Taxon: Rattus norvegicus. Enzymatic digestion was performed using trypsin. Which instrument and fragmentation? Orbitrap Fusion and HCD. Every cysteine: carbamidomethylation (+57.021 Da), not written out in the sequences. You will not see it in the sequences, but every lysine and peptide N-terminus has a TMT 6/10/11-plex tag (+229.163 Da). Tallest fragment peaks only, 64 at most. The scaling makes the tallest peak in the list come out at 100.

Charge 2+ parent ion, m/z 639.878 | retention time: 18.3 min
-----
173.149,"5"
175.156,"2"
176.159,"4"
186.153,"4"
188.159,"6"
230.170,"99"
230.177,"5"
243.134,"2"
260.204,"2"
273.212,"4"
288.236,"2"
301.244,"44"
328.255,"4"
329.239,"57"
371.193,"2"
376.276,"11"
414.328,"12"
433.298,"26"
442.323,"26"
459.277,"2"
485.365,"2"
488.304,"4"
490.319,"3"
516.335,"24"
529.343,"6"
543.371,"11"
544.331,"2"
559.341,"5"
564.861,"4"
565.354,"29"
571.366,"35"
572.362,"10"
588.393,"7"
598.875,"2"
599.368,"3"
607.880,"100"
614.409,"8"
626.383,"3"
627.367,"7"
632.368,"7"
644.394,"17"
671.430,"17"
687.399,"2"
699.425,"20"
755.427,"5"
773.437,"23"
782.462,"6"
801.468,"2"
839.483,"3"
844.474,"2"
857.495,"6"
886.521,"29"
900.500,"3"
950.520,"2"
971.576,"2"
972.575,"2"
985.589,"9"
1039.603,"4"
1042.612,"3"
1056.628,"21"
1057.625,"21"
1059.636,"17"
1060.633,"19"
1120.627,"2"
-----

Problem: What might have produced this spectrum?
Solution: VIEQM[Oxidation]GK
Chance of being right: 0.99

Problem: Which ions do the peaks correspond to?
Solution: 607.88 (precursor-CH4SO(2+)) | 230.17 (whole tag) | 329.24 (b1) | 301.24 (a1) | 571.37 (b3) | 886.52 (y6-CH4SO) | 442.32 (b2) | 433.30 (y2) | 516.34 (y3-CH4SO) | 773.44 (y5-CH4SO) | 699.43 (b4) | 671.43 (a4) | 644.39 (y4-CH4SO) | 414.33 (a2) | 543.37 (a3) | 376.28 (y1) | 782.46 (b5-CH4SO) | 839.48 (b6-CH4SO) | 371.19 (int IEQ) | 950.52 (y6)

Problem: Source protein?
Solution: RNA helicase (Ddx19b, A0A8I6GAE6), residues 194 to 200; the same sequence is also encoded elsewhere (other genes: 2).

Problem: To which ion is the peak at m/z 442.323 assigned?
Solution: The peak at m/z 442.323 is the ion b2, which here means the first 2 residues (VI), charge 1+.